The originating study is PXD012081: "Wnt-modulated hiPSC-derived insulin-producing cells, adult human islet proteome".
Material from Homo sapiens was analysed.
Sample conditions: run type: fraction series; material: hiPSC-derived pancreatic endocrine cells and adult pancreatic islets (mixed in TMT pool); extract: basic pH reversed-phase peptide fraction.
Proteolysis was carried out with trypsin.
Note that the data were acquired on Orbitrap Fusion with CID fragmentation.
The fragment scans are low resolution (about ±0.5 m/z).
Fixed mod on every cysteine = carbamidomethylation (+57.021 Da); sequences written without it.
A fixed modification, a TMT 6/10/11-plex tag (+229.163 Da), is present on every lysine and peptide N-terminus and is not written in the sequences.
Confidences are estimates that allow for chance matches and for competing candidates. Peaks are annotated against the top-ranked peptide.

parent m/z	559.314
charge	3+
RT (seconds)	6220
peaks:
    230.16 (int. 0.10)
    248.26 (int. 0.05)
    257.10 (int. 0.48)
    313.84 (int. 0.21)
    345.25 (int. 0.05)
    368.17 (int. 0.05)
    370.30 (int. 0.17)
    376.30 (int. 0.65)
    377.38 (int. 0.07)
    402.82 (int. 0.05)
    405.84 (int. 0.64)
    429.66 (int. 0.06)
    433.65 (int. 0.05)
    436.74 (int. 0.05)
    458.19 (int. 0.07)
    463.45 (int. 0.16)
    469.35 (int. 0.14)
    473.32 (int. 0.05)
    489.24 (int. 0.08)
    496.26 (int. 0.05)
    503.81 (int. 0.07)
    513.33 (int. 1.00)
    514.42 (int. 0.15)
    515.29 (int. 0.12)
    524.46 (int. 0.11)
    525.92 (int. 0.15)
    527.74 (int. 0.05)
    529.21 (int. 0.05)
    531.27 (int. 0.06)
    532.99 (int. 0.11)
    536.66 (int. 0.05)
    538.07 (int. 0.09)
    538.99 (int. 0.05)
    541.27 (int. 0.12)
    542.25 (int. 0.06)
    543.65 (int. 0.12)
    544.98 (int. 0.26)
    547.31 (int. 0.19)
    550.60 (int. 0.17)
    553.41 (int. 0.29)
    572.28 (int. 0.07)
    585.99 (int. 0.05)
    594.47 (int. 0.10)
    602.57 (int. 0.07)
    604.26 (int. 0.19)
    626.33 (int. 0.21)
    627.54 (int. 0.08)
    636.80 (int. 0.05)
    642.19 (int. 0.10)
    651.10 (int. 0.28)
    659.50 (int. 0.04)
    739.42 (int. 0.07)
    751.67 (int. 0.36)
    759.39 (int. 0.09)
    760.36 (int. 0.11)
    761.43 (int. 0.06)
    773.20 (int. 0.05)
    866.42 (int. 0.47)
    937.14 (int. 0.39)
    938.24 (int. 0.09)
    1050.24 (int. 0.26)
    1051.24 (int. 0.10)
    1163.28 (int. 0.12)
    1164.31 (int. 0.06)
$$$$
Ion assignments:
* 513.33 = y2 +HK
* 257.10 = y2^2+
* 626.33 = y3 +I
* 313.84 = y3^2+
* 739.42 = y4 +L
* 370.30 = y4^2+
* 405.84 = y5^2+ +A
* 463.45 = y6^2+ +N(deam)
* 536.66 = y7^2+ +F
* 572.28 = y8^2+ +A
* 345.25 = b1 +D
* 604.26 = b4 +GMA
* 866.42 = b6 +FN(deam)
* 433.65 = b6^2+
* 937.14 = b7 +A
* 469.35 = b7^2+
* 525.92 = b8^2+ +L
* 651.10 = b10^2+ +IH
* 496.26 = y2-NH3
* 376.30 = y1 or b5^2+
* 553.41 = precursor-H2O^3+
* 514.42 = y2 13C
* 938.24 = b7 13C
Top hit: DGMAFN(deam)ALIHK (0.99)
Modified residues: deamidation on N6; Theoretical neutral mass: 1674.9169 Da; Measured neutral mass: 1674.920 Da